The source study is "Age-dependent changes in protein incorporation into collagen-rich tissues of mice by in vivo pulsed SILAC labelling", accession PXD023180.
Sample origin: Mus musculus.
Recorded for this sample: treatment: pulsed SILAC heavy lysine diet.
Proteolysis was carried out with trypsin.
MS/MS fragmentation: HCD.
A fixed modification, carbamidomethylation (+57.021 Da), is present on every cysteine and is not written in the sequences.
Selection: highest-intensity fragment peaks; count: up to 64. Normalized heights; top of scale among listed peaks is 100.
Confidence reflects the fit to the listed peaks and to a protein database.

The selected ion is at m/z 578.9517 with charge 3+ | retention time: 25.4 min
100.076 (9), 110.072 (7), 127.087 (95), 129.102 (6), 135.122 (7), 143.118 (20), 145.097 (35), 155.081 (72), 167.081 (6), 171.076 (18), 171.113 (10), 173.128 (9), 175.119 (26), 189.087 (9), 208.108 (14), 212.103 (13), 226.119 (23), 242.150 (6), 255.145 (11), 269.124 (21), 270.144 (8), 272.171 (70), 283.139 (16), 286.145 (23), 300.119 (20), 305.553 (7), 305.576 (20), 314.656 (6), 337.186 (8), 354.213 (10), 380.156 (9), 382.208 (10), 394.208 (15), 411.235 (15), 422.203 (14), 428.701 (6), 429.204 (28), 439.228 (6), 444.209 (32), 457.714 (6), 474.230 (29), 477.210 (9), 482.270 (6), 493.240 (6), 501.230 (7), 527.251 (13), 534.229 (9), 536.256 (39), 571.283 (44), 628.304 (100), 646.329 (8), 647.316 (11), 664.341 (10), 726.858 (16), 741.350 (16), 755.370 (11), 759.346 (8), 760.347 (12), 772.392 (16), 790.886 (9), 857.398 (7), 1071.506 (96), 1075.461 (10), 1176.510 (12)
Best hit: unidentified